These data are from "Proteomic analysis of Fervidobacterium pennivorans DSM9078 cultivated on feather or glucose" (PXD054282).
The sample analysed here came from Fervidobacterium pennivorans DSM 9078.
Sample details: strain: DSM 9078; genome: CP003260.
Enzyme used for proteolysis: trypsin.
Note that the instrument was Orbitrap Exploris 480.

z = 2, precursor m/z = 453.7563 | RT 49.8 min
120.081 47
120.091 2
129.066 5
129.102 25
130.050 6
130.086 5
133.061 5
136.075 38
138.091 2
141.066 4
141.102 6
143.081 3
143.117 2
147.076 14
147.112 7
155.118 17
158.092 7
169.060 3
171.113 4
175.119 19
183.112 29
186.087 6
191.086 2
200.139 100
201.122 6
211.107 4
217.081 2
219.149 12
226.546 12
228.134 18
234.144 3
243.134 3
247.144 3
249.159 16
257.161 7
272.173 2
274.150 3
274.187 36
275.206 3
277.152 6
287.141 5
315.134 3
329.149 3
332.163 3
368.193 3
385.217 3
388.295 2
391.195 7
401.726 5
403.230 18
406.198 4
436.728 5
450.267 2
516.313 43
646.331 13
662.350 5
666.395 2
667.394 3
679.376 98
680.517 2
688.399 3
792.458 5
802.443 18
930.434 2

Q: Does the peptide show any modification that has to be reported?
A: The answer is no.

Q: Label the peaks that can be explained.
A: y1 +R at 175.119, y2 +V at 274.187, y3 +E at 403.230, y4 +I at 516.313, y5 +Y at 679.376, y6 +L at 792.458, b2 +NL at 228.134, b3 +Y at 391.195, y1-NH3 at 158.092, y2-NH3 at 257.161, y3-H2O at 385.217, y5-NH3 at 662.350, b2-NH3 at 211.107, a2 at 200.139, int(IE) at 243.134, int(LY-CO) at 249.159, int(LY) at 277.152, int(YIE) at 406.198, imm Y at 136.075

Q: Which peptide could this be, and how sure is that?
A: NLYIEVR, 0.99